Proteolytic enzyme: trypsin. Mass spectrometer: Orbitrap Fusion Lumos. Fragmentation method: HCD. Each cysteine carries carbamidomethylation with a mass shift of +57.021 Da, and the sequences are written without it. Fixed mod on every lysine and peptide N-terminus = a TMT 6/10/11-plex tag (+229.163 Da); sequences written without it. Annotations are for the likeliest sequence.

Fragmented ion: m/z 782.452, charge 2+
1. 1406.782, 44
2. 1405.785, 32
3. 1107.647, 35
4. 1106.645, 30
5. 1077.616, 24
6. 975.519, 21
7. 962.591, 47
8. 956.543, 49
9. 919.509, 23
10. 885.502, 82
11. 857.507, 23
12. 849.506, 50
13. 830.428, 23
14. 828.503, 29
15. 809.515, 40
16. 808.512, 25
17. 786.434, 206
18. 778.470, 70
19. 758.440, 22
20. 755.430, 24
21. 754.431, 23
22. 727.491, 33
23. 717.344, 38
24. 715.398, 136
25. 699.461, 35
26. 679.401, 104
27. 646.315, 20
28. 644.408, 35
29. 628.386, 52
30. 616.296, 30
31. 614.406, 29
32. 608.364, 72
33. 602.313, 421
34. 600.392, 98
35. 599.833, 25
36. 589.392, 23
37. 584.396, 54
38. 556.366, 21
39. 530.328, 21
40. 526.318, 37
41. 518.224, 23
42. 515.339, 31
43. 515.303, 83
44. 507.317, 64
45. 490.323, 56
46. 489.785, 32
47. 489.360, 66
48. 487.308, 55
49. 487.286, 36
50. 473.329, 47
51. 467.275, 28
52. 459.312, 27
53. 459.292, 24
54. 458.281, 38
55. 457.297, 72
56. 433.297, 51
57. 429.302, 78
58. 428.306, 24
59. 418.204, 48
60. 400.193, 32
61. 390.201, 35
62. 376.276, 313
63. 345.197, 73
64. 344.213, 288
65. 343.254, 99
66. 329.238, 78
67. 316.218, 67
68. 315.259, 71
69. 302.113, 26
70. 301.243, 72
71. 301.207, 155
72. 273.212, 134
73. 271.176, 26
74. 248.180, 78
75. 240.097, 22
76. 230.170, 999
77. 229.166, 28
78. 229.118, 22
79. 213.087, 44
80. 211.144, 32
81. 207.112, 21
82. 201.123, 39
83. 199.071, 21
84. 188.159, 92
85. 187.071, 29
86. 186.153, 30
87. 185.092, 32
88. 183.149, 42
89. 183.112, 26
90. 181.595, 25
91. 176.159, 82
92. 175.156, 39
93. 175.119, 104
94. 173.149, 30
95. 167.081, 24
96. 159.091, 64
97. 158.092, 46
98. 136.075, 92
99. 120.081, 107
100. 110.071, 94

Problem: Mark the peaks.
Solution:
y1: 376.276
y2: 507.317
y3: 608.364
y4: 679.401
y5: 778.470
y6: 849.506
y7: 962.591
y8: 1077.616
b1: 301.207
b2: 487.286
b3: 602.313
b4: 715.398
b5: 786.434
b6: 885.502
b7: 956.543
a1: 273.212
a2: 459.292
a5: 758.440
a6: 857.507
Imm-W: 159.091
whole tag: 230.170

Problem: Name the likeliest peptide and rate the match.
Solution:
#1 AWDIAVATMK 0.99

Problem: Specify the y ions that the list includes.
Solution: y1, y2, y3, y4, y5, y6, y7 and y8.

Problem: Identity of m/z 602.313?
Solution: The signal at m/z 602.313 is annotated b3: the first 3 residues (AWD), charge 1+.